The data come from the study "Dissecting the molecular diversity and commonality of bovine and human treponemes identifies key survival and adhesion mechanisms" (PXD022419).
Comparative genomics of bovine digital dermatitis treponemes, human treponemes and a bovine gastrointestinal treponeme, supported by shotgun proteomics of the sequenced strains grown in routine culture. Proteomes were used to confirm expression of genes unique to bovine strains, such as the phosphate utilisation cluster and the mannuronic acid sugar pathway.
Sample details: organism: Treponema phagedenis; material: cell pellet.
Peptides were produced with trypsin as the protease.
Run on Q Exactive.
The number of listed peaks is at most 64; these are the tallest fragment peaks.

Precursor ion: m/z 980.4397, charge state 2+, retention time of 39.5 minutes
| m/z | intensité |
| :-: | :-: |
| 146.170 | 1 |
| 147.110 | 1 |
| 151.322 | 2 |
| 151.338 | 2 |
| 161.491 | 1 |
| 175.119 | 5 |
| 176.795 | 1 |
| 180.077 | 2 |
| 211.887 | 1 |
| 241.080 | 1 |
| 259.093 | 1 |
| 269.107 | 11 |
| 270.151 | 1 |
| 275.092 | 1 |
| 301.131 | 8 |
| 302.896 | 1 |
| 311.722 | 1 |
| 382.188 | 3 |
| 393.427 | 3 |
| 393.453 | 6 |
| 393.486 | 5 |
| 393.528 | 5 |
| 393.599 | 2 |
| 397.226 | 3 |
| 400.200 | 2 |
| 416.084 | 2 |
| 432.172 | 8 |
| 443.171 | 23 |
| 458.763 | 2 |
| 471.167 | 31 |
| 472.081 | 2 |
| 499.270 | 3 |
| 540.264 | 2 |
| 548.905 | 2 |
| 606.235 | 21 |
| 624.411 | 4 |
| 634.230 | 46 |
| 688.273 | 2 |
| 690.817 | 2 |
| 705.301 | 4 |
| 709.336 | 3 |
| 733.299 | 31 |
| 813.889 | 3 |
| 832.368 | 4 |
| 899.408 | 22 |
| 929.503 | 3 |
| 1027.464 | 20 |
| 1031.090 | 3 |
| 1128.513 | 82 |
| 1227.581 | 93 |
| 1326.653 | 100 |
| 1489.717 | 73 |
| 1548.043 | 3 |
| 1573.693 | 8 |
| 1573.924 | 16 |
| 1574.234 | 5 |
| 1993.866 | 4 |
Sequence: SDMHYVVTQGSSQYAMR 99%
Modifications: none | Mass error: +1.7 ppm | Share of listed intensity explained: 85% | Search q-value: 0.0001 | Observed mass: 1958.865 Da
Ions assigned: 175.119 y1 | 269.107 internal-MH | 301.131 internal-HY | 400.200 internal-HYV | 432.172 internal-MHY | 443.171 a4 | 471.167 b4 | 499.270 internal-HYVV | 540.264 y4 | 606.235 a5 | 634.230 b5 | 705.301 a6 | 733.299 b6 | 813.889 y14++ | 832.368 b7 | 899.408 y8 | 1027.464 y9 | 1128.513 y10 | 1227.581 y11 | 1326.653 y12 | 1489.717 y13